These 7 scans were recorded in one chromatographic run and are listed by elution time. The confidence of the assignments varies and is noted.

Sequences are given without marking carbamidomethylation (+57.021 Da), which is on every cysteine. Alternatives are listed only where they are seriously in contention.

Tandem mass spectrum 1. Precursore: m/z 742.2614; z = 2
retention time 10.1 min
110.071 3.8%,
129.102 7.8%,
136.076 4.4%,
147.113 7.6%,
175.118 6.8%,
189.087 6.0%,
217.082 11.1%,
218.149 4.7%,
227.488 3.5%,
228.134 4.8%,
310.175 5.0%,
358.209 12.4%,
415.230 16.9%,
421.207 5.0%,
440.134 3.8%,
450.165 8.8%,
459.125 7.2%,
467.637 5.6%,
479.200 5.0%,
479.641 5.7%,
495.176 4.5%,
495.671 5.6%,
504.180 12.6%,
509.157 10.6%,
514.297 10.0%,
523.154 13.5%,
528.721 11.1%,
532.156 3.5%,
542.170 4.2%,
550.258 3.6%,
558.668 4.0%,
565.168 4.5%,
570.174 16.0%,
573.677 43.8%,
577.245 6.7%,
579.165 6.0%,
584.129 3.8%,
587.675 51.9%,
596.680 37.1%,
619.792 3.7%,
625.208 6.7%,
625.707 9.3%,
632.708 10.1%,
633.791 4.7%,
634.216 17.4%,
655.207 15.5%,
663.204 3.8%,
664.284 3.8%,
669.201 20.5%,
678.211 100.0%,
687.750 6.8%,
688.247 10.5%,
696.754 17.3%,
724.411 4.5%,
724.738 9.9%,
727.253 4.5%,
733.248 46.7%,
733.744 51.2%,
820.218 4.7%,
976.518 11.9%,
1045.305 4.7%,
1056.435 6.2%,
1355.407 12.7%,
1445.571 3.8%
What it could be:
1) SEMECQNQEYK, carrying a calcium ion in place of two protons (+37.947 Da) at an undetermined site: outside chance, 25%
Labelled peaks: {"129.102": "y(1)-H2O", "136.076": "imm. Y", "147.113": "y(1)", "189.087": "a(2)", "217.082": "b(2)", "310.175": "y(2)", "421.207": "y(3)-H2O", "550.258": "y(4)-NH3", "625.208": "y(9)-H2O^2+", "625.707": "y(9)-NH3^2+", "634.216": "y(9)^2+", "664.284": "y(5)-NH3", "733.248": "precursor-H2O^2+", "733.744": "precursor-NH3^2+", "1045.305": "b(8)"}

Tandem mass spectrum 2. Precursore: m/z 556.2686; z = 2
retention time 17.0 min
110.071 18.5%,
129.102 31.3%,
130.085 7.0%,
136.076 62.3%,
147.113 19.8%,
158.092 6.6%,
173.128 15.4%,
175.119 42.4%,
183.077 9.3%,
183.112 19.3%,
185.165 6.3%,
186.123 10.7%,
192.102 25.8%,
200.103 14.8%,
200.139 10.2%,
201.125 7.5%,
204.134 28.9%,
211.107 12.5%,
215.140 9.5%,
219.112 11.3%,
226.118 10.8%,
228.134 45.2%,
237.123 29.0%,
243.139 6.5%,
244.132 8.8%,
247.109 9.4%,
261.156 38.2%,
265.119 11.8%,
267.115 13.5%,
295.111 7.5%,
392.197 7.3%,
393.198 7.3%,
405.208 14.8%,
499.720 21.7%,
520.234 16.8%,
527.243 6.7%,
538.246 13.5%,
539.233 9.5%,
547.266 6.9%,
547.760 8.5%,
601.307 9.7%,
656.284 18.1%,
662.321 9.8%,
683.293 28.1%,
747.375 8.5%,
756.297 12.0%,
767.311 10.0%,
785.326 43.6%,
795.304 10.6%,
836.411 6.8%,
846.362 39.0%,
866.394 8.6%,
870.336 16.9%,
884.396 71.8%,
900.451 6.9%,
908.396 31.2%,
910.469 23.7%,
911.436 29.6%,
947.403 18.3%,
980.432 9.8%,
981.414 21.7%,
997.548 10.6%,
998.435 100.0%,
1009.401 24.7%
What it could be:
1) INVEESVDGK with a sodium ion in place of a proton (+21.982 Da); the site is not settled: probable, 90%
Species: Bos taurus
Labelled peaks: {"129.102": "y(1)-H2O", "130.085": "y(1)-NH3", "147.113": "y(1)", "186.123": "y(2)-H2O", "200.139": "a(2)", "204.134": "y(2)", "211.107": "b(2)-NH3", "228.134": "b(2)", "499.720": "y(9)^2+", "527.243": "y(5)", "547.266": "precursor-H2O^2+", "656.284": "y(6)", "767.311": "y(7)-H2O", "785.326": "y(7)", "866.394": "y(8)-H2O", "884.396": "y(8)", "908.396": "b(8)", "947.403": "b(9)-H2O", "980.432": "y(9)-H2O", "981.414": "y(9)-NH3", "998.435": "y(9)"}

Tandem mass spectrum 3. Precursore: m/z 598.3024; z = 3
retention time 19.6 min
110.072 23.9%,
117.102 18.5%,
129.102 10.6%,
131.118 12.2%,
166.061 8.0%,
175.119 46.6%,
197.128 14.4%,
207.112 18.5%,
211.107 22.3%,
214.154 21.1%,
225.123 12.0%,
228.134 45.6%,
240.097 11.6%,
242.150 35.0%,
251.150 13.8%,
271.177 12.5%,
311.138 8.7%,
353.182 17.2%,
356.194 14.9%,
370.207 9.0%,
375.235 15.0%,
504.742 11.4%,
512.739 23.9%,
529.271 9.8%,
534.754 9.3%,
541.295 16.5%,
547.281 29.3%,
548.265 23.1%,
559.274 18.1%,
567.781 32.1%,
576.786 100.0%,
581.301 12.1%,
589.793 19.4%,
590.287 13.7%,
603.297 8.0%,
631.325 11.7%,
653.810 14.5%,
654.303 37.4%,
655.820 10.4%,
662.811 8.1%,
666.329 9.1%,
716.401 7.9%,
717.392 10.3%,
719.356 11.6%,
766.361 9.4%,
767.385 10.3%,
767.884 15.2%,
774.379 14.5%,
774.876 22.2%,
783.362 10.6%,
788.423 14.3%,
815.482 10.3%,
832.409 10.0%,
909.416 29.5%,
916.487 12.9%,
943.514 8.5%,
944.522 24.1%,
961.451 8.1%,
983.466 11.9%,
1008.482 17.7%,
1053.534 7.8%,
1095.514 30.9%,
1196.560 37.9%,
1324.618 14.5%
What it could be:
1) VQQLQTSVDQHGD[Dehydrated]SLR: uncertain, 50%
2) VQQLQTSVD[Dehydrated]QHGDSLR: outside chance, 35%
Same sequence; the site is what is uncertain.
Labelled peaks, assuming the first: {"110.072": "imm. H", "175.119": "y(1)", "211.107": "b(2)-NH3", "214.154": "internal QL-CO", "228.134": "b(2)", "242.150": "internal QL", "271.177": "y(2)-NH3", "356.194": "b(3)", "370.207": "internal QQL", "375.235": "y(3)", "504.742": "y(9)^2+", "529.271": "y(5)", "548.265": "y(10)^2+", "653.810": "y(12)-H2O^2+", "654.303": "y(12)-NH3^2+", "662.811": "y(12)^2+", "666.329": "y(6)", "719.356": "y(13)^2+", "774.379": "y(14)-H2O^2+", "774.876": "y(14)-NH3^2+", "909.416": "y(8)", "1008.482": "y(9)", "1095.514": "y(10)", "1196.560": "y(11)", "1324.618": "y(12)"}

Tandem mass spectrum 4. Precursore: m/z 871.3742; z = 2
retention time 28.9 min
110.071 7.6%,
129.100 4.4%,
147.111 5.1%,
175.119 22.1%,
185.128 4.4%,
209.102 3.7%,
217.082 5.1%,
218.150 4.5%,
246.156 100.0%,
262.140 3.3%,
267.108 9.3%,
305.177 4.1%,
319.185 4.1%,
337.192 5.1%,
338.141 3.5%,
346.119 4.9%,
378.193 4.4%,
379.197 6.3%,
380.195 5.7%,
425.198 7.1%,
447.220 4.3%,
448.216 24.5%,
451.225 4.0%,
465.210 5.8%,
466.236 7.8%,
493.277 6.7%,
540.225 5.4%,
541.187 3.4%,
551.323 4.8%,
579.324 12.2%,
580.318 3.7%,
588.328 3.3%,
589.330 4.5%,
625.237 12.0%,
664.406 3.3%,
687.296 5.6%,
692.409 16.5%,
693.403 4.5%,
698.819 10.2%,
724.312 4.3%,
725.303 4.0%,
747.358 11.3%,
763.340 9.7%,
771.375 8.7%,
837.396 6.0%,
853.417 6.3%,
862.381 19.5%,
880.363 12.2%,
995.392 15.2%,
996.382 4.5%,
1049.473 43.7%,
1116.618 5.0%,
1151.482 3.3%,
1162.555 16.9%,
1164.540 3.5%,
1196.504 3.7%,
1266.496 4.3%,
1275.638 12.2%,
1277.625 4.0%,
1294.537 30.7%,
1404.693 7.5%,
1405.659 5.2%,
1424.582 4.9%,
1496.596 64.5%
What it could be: no confident match

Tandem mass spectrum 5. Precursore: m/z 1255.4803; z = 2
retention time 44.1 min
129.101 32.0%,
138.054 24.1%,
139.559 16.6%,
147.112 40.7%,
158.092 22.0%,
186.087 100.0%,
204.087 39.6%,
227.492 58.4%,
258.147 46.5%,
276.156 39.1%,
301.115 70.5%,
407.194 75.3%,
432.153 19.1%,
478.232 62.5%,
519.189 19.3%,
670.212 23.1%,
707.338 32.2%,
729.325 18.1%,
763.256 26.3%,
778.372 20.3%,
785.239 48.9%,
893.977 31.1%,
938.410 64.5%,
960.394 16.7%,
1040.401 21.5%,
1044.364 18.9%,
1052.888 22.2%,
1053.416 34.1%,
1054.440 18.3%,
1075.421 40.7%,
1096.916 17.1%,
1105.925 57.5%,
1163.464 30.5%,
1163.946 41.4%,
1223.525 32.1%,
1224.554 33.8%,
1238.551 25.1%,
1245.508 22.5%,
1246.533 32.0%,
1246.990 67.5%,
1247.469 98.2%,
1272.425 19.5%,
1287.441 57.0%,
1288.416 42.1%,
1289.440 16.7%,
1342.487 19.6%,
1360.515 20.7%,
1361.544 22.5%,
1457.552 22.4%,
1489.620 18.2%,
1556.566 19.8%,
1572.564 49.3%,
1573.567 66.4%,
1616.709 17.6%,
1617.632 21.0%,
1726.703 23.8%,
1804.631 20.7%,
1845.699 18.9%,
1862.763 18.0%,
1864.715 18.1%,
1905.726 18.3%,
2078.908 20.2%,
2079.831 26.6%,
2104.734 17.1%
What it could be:
1) NADMSEDMQQDAVDCATQAMEK, carrying a sodium ion in place of a proton (+21.982 Da) at an undetermined site: probable, 90%
Species: Bos taurus
Labelled peaks: {"129.101": "y(1)-H2O", "147.112": "y(1)", "158.092": "a(2)", "186.087": "b(2)", "258.147": "y(2)-H2O", "276.156": "y(2)", "301.115": "b(3)", "407.194": "y(3)", "432.153": "b(4)", "478.232": "y(4)", "519.189": "b(5)", "707.338": "y(6)", "778.372": "y(7)", "785.239": "b(7)", "938.410": "y(8)", "1053.416": "y(9)", "1096.916": "y(19)-NH3^2+", "1223.525": "y(11)", "1246.990": "precursor-NH3^2+", "1287.441": "b(11)", "1457.552": "b(13)", "1572.564": "b(14)", "1573.567": "b(14) iso1", "1845.699": "y(16)-NH3", "1862.763": "y(16)"}

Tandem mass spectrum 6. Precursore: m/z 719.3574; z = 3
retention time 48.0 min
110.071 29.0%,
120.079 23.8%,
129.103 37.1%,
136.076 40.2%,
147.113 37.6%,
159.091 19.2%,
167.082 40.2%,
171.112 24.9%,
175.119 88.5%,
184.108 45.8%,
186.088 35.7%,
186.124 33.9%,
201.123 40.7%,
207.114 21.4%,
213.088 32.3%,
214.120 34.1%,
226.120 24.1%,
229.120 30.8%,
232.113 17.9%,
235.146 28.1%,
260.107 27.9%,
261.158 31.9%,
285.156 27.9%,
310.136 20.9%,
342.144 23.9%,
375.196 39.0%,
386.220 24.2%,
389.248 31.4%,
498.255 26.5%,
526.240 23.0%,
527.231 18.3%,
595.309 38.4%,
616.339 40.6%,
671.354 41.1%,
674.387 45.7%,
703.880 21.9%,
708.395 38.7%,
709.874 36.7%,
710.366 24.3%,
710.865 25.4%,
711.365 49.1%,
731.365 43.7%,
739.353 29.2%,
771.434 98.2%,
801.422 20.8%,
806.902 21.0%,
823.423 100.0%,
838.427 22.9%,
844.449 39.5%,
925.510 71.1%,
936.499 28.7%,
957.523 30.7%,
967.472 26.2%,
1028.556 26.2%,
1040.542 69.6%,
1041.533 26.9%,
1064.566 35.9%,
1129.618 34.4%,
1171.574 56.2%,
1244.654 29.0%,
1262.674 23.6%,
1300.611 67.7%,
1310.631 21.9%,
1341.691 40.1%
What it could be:
1) QMVGQVNVEMDAT[Dehydrated]PGIDLTR: probable, 85%
Modified residues: dehydration on T13
Elemental formula: C90H150N26O31S2
Bond coverage: 10 of 19
Species: Bos taurus
Labelled peaks: {"175.119": "y(1)", "186.124": "y(3)-H2O^2+", "232.113": "a(2)", "260.107": "b(2)", "285.156": "internal VGQ", "342.144": "b(3)-NH3", "386.220": "y(7)^2+", "389.248": "y(3)", "526.240": "b(5)-H2O", "527.231": "b(5)-NH3", "674.387": "y(6)", "739.353": "b(7)-H2O", "771.434": "y(7)", "806.902": "y(15)^2+", "838.427": "b(8)-H2O", "925.510": "y(9)", "967.472": "b(9)-H2O", "1040.542": "y(10)", "1171.574": "y(11)", "1300.611": "y(12)"}

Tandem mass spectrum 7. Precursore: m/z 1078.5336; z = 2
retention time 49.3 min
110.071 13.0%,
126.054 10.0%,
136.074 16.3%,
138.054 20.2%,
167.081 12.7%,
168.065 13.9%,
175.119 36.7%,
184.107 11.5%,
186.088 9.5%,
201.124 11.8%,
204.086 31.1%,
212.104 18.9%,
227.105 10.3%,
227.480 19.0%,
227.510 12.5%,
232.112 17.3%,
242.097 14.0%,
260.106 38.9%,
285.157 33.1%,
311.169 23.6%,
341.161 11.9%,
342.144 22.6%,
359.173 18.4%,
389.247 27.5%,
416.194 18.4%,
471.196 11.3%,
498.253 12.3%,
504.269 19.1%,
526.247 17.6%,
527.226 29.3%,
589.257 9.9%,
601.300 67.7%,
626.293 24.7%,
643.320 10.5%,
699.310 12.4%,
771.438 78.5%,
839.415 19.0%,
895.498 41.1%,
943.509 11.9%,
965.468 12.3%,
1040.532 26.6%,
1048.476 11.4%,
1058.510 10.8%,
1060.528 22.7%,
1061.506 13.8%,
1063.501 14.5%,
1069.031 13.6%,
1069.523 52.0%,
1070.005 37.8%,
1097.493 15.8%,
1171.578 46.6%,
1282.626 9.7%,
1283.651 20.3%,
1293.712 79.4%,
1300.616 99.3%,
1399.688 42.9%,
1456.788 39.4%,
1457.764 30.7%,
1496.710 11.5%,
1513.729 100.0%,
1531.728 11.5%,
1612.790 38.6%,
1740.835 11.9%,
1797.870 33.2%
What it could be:
1) QMVGQVNVEMD[Dehydrated]ATPGIDLTR: favoured, 80%
2) QMVGQVNVEMDAT[Dehydrated]PGIDLTR: outside chance, 10%
Same sequence; the site is what is uncertain.
Species: Bos taurus
Labelled peaks, assuming the first: {"175.119": "y(1)", "186.088": "internal GQ", "232.112": "a(2)", "242.097": "b(2)-H2O", "260.106": "b(2)", "285.157": "internal VGQ", "341.161": "b(3)-H2O", "342.144": "b(3)-NH3", "359.173": "b(3)", "389.247": "y(3)", "416.194": "b(4)", "504.269": "y(4)", "526.247": "b(5)-H2O", "527.226": "b(5)-NH3", "626.293": "b(6)-NH3", "643.320": "b(6)", "771.438": "y(7)", "839.415": "b(8)-NH3", "943.509": "y(9)", "1040.532": "y(10)", "1069.523": "precursor-H2O^2+", "1070.005": "precursor-NH3^2+", "1171.578": "y(11)", "1282.626": "y(12)-H2O", "1300.616": "y(12)", "1399.688": "y(13)", "1496.710": "y(14)-NH3", "1513.729": "y(14)", "1612.790": "y(15)", "1740.835": "y(16)", "1797.870": "y(17)"}

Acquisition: The sample is from Bos taurus. Experimental condition: strain: Holstein; material: rumen epithelium. The proteins were cleaved with trypsin. MS instrument: Q Exactive HF | fragmentation: HCD.